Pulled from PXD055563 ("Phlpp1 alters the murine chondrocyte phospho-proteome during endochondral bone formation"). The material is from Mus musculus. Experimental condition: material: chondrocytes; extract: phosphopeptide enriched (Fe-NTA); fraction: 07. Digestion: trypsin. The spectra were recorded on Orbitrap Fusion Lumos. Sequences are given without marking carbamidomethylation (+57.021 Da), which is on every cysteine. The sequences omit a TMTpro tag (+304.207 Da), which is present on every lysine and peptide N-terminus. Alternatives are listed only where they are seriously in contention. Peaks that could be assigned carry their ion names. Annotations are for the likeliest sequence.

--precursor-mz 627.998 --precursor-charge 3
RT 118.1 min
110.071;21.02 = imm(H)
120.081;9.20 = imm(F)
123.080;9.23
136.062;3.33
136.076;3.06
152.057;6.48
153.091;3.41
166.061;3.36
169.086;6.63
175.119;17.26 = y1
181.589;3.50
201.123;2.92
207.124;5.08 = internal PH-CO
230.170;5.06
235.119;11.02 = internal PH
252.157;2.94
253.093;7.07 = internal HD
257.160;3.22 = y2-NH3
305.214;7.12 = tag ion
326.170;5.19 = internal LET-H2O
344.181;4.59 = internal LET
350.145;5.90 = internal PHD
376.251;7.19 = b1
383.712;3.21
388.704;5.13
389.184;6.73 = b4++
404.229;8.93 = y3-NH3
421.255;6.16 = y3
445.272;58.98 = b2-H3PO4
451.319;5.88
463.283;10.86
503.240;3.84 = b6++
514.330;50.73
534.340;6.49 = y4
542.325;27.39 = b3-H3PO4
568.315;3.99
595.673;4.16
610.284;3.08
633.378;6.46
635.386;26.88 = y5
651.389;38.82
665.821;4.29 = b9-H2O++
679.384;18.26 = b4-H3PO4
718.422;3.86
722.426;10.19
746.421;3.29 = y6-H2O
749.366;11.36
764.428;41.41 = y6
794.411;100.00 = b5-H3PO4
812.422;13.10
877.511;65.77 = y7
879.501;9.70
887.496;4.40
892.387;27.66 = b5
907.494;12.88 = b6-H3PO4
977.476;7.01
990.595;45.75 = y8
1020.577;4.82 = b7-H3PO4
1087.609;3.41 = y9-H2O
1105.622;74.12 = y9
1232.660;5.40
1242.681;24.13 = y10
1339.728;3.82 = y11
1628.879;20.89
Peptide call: AS(ph)PHDILETIFVR
P(correct): 99%
Bond coverage: 11 of 12
Taxon: Mus musculus
Observed mass: 1880.972 Da